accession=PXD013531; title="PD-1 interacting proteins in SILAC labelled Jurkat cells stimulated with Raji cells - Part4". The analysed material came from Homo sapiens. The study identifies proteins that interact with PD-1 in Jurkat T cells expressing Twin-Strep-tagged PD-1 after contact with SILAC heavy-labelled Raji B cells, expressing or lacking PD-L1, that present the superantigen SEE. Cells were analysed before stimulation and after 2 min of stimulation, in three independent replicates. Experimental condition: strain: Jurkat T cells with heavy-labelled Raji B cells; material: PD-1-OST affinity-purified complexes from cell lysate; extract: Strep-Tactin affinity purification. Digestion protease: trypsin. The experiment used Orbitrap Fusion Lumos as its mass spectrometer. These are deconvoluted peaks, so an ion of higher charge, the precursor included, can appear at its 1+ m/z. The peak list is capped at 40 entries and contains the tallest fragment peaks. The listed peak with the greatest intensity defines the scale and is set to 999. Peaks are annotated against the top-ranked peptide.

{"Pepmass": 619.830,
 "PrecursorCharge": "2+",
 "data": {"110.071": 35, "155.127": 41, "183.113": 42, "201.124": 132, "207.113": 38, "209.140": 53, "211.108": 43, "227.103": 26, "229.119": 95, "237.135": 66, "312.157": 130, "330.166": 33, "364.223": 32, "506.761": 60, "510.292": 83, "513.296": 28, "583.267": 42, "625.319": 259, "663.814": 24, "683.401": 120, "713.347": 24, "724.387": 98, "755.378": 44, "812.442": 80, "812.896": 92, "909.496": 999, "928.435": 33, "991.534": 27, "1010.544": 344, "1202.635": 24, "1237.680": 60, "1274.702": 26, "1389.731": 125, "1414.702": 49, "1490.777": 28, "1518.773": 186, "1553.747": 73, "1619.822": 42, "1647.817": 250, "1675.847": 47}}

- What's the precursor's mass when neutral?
  The value is 1237.645 Da, the product of (m/z − 1.00728) and 2.

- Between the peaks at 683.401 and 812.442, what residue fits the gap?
  gap=129.041; residue=glutamate (E); residue mass=129.043

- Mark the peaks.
  y(1) +K[+8.0142] at 155.127 | y(4) +QMV at 513.296 | y(6) +GL at 683.401 | y(7) +E at 812.442 | y(8) +P at 909.496 | y(9) +T at 1010.544 | b(2) +EV at 229.119 | b(3) +T at 330.166 | b(2)-H2O at 211.108 | b(3)-H2O at 312.157 | a(2) at 201.124 | internal PE at 227.103

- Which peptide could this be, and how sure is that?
  EVTPEGLQMVK[+8.0142] 0.99

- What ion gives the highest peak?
  m/z 909.496 is labelled y(8), which refers to the last 8 residues (PEGLQMVK), charge 1+.

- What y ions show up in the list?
  y1, y4, y6, y7, y8 and y9.

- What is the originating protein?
  Bifunctional phosphoribosylaminoimidazole carboxylase/phosphoribosylaminoimidazole succinocarboxamide synthetase (PAICS, P22234), residues 236 to 246.